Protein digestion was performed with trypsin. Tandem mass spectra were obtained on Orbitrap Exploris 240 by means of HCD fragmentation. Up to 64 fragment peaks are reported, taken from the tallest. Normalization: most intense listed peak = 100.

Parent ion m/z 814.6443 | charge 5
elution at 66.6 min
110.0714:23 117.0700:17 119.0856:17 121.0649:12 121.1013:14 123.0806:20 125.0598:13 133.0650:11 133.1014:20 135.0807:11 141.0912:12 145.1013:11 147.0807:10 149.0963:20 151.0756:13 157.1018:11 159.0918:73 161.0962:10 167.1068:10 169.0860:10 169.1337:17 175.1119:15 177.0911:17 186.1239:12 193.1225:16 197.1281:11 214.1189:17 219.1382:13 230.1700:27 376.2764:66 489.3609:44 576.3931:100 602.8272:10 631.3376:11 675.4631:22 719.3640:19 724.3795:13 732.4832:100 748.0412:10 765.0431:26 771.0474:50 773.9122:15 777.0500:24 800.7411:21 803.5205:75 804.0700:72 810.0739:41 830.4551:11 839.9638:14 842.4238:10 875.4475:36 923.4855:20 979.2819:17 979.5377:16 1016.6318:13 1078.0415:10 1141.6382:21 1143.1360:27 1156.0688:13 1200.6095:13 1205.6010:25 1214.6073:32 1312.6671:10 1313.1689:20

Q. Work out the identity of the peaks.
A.
y1: 376.2764
y2: 489.3609
y3: 576.3931
y4: 675.4631
y5: 732.4832
y6: 803.5205
y8: 1016.6318
b9 2+: 602.8272
b10 2+: 631.3376
b11 2+: 724.3795
b12 2+: 773.9122
b13 2+: 830.4551
b15 2+: 923.4855
b18 2+: 1078.0415
b19 3+: 748.0412
b20 3+: 777.0500
b21 2+: 1214.6073
b21 3+: 810.0739
b22 3+: 842.4238
b23 2+: 1312.6671
b23 3+: 875.4475
b20-H2O 2+: 1156.0688
b21-H2O 2+: 1205.6010
internal-VP-CO: 169.1337
internal-VN-CO: 186.1239
internal-VP: 197.1281
internal-VN: 214.1189
immonium H: 110.0714
immonium W: 159.0918
intact tag: 230.1700
b23 2+ iso1: 1313.1689

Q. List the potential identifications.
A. (tmt)-LGVHALSC(cam)HGWVLGEHGDSSVPVWSGVNVAGVSLK(tmt)
Confidence in the match: firm

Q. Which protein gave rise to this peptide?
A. L-lactate dehydrogenase A chain (Ldha, P06151), residues 178 to 212.